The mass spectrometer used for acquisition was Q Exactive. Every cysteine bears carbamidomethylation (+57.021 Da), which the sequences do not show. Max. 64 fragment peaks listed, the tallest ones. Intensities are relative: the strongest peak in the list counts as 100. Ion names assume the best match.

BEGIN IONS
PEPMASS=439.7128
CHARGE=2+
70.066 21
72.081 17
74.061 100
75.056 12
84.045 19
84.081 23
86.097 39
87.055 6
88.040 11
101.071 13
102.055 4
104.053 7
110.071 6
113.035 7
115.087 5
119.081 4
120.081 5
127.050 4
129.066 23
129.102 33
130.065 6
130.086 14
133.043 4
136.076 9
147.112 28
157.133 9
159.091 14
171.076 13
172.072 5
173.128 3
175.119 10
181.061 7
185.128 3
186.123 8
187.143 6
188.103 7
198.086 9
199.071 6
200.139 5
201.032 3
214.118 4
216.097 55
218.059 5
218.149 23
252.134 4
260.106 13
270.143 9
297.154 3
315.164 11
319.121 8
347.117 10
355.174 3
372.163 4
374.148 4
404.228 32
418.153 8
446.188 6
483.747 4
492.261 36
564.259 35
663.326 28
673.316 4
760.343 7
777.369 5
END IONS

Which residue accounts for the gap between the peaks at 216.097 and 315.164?
Gap 99.067: valine (V), residue mass 99.068.

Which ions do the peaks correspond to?
a1 74.06, b2 216.10, y4 564.26, y1-18 129.10, y3 404.23, y1 147.11, y5 663.33, immonium K-17 84.08, y2 218.15, immonium V 72.08, y1-17 130.09, immonium W 159.09, int VC 260.11, b3 315.16, int CW 347.12, b2-18 198.09, int CWA 418.15, int CW-28 319.12, int NV-28 186.12, a2 188.10, y6-17 760.34, immonium N 87.06, b2-17 199.07, int VCW 446.19, y6 777.37, y2-18 200.14, int NVC 374.15, immonium C(cam) 133.04, int NV 214.12, b3-18 297.15

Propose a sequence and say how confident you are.
* TNVCWAK: confident, 99%

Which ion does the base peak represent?
m/z 74.061 is assigned as a1, that is, the first residue (T), charge 1+, minus CO.

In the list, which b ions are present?
b2 and b3.